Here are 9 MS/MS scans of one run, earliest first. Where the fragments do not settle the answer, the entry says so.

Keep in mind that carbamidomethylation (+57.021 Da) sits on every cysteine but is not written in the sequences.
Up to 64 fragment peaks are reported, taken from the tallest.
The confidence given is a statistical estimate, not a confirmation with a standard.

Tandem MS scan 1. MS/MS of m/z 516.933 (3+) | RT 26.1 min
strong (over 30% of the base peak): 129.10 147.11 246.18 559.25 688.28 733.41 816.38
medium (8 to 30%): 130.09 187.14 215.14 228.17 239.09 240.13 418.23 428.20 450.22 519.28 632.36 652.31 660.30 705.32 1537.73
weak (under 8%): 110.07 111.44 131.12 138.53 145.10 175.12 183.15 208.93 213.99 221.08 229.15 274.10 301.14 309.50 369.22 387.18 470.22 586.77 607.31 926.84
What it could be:
1) RSEGEEKTLTGDVK	very strong, 99%
Mods: none
Share of listed intensity explained: 78%
Peaks accounted for: 147.11 y_1; 246.18 y_2; 418.23 y_4; 519.28 y_5; 632.36 y_6; 733.41 y_7; 559.25 b_5; 688.28 b_6; 816.38 b_7; 652.31 b_12^2; 129.10 y_1-H2O; 130.09 y_1-NH3; 228.17 y_2-H2O; 229.15 y_2-NH3; 450.22 b_8-H2O^2; 660.30 a_6; 187.14 internal TL-CO; 215.14 internal TL; 274.10 internal SEG; 387.18 internal EEK

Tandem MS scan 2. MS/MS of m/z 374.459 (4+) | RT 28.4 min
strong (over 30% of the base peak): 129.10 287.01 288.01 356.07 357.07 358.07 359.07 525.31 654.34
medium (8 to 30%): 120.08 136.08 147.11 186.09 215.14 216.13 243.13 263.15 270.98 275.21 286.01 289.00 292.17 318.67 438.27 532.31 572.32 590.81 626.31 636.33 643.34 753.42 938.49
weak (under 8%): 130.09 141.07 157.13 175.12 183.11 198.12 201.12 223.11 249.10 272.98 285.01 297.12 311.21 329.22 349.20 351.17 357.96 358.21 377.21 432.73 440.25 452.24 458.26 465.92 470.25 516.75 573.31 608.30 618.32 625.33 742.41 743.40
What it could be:
1) VSKLEGQVESYKK	very strong, 99%
Mods: none
Share of listed intensity explained: 38%
Peaks accounted for: 147.11 y_1; 275.21 y_2; 438.27 y_3; 525.31 y_4; 263.15 y_4^2; 654.34 y_5; 753.42 y_6; 377.21 y_6^2; 938.49 y_8; 590.81 y_10^2; 465.92 y_12^3; 742.41 b_7; 129.10 y_1-H2O; 130.09 y_1-NH3; 636.33 y_5-H2O; 318.67 y_5-H2O^2; 432.73 y_7-NH3^2; 311.21 internal SKL-H2O; 329.22 internal SKL; 458.26 internal SKLE; 136.08 Y immonium

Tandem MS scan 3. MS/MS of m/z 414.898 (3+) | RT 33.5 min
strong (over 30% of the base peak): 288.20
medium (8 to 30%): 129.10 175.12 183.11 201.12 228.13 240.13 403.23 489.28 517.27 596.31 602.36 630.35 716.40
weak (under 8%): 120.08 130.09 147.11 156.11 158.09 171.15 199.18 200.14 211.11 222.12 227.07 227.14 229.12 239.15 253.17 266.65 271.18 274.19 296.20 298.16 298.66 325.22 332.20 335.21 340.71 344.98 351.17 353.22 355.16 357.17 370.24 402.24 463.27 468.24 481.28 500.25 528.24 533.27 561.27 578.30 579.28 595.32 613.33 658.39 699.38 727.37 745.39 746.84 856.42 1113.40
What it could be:
1) QKLQDLNDLR	very strong, 99%
Mods: none
Share of listed intensity explained: 62%
Peaks accounted for: 175.12 y_1; 288.20 y_2; 403.23 y_3; 517.27 y_4; 630.35 y_5; 745.39 y_6; 370.24 b_3; 613.33 b_5; 158.09 y_1-NH3; 271.18 y_2-NH3; 500.25 y_4-NH3; 727.37 y_6-H2O; 239.15 b_2-H2O; 240.13 b_2-NH3; 120.08 b_2-H2O^2; 353.22 b_3-NH3; 481.28 b_4-NH3; 595.32 b_5-H2O; 596.31 b_5-NH3; 298.16 b_5-H2O^2; 298.66 b_5-NH3^2; 200.14 internal LN-CO; 201.12 internal DL-CO; 228.13 internal LN; 229.12 internal DL; 357.17 internal LQD

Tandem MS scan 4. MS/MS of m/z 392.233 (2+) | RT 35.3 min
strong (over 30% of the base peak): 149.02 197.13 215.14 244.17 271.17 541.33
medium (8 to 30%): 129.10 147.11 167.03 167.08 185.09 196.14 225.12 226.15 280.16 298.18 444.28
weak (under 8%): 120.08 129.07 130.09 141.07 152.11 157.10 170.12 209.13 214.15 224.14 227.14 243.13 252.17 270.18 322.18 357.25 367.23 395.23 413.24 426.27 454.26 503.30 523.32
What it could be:
1) Q[Deamidated]LPSIPK	very strong, 99%
Mods: deamidation on Q1
Share of listed intensity explained: 68%
Peaks accounted for: 147.11 y_1; 244.17 y_2; 357.25 y_3; 444.28 y_4; 541.33 y_5; 271.17 y_5^2; 243.13 b_2; 129.10 y_1-H2O; 130.09 y_1-NH3; 226.15 y_2-H2O; 227.14 y_2-NH3; 426.27 y_4-H2O; 523.32 y_5-H2O; 225.12 b_2-H2O; 322.18 b_3-H2O; 215.14 a_2; 157.10 internal PS-CO; 167.08 internal PS-H2O; 185.09 internal PS; 280.16 internal LPS-H2O; 298.18 internal LPS; 395.23 internal PSIP

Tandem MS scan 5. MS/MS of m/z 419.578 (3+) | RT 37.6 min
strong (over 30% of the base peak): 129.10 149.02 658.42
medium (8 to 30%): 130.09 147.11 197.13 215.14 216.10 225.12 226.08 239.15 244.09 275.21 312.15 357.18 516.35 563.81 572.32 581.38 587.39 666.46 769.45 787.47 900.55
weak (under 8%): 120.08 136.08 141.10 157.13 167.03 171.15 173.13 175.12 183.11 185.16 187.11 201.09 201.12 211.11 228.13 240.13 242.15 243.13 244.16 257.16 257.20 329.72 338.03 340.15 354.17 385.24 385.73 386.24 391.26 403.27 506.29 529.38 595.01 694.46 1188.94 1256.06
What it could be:
1) INELEAALQKK	very strong, 99%
Mods: none
Share of listed intensity explained: 44%
Peaks accounted for: 147.11 y_1; 275.21 y_2; 403.27 y_3; 516.35 y_4; 587.39 y_5; 658.42 y_6; 329.72 y_6^2; 787.47 y_7; 900.55 y_8; 572.32 y_10^2; 228.13 b_2; 357.18 b_3; 129.10 y_1-H2O; 130.09 y_1-NH3; 257.20 y_2-H2O; 386.24 y_3-NH3; 769.45 y_7-H2O; 506.29 y_9-H2O^2; 563.81 y_10-NH3^2; 211.11 b_2-NH3; 340.15 b_3-NH3

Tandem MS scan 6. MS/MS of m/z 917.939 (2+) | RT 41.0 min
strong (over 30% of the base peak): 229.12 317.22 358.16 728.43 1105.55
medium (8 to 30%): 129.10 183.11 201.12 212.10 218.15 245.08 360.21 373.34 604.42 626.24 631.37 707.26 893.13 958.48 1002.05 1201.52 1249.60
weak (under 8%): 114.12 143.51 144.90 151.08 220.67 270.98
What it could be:
1) LDQ[Deamidated]LDGSFDDPNTVVAK	very strong, 99%
Mods: deamidation on Q3
Share of listed intensity explained: 73%
Peaks accounted for: 218.15 y_2; 317.22 y_3; 631.37 y_6; 728.43 y_7; 958.48 y_9; 1105.55 y_10; 1249.60 y_12; 229.12 b_2; 358.16 b_3; 129.10 y_1-H2O; 201.12 a_2; 212.10 internal PN; 245.08 internal DQ[Deamidated]

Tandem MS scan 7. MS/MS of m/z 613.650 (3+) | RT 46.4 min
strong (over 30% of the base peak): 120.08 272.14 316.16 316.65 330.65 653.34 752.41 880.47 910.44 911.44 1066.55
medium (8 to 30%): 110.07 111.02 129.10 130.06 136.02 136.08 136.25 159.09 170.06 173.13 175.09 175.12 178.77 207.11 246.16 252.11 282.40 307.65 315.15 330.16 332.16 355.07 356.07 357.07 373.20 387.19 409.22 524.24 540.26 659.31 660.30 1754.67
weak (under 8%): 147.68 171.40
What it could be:
1) RNHNHIWQVLMYAR with an M+1 precursor	weak, 55%
2) RN[Deamidated]HNHIWQVLMYAR	very weak, 30%
3) RNHN[Deamidated]HIWQVLMYAR	very weak, 5%
Peaks accounted for for the first candidate: 175.12 y_1; 246.16 y_2; 409.22 y_3; 540.26 y_4; 653.34 y_5; 752.41 y_6; 880.47 y_7; 1066.55 y_8; 659.31 b_5; 330.16 b_5^2; 110.07 H immonium; 136.08 Y immonium; 159.09 W immonium

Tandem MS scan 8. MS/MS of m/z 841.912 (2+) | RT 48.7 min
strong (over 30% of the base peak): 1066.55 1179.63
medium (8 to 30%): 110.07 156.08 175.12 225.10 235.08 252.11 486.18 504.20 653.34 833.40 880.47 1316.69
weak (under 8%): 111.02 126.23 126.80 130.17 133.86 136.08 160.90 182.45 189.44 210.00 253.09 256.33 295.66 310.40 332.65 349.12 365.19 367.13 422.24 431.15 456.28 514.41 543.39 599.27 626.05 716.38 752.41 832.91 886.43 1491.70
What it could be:
1) NHN[Deamidated]HIWQVLMYAR	moderate, 70%
2) N[Deamidated]HNHIWQVLMYAR	very weak, 25%
Same sequence; the site is what is uncertain.
Peaks accounted for for the first candidate: 175.12 y_1; 653.34 y_5; 752.41 y_6; 880.47 y_7; 1066.55 y_8; 1179.63 y_9; 1316.69 y_10; 252.11 b_2; 367.13 b_3; 504.20 b_4; 235.08 b_2-NH3; 349.12 b_3-H2O; 486.18 b_4-H2O; 599.27 b_5-H2O; 1491.70 b_12-NH3; 832.91 parent-H2O^2; 833.40 parent-NH3^2; 225.10 internal HN[Deamidated]-CO; 253.09 internal HN[Deamidated]; 110.07 H immonium; 136.08 Y immonium

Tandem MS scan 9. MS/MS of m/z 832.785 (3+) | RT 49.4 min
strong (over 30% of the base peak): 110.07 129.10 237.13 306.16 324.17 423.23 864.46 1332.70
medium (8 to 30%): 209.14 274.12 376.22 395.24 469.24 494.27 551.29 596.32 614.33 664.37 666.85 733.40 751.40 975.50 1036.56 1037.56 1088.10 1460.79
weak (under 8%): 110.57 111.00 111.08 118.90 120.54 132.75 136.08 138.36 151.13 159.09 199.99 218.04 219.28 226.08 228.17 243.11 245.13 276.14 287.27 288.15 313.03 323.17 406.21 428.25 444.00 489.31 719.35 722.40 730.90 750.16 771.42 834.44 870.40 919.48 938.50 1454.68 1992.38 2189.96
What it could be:
1) SVHVAGLSWVKPGSVQPFSKEEK	strong, 90%
Mods: none
Share of listed intensity explained: 75%
Peaks accounted for: 864.46 y_7; 1332.70 y_12; 666.85 y_12^2; 1460.79 y_13; 730.90 y_13^2; 1037.56 y_19^2; 324.17 b_3; 423.23 b_4; 494.27 b_5; 551.29 b_6; 664.37 b_7; 751.40 b_8; 469.24 b_9^2; 1036.56 b_10; 129.10 y_1-H2O; 771.42 y_14-H2O^2; 306.16 b_3-H2O; 733.40 b_8-H2O; 919.48 b_9-H2O; 395.24 a_4; 209.14 internal VH-CO; 237.13 internal VH; 245.13 internal PF; 274.12 internal SW; 110.07 H immonium; 159.09 W immonium; 111.08 H immonium isotope

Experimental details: Sample species: Homo sapiens. Enzyme used for proteolysis: trypsin. The peptide ions were fragmented by HCD.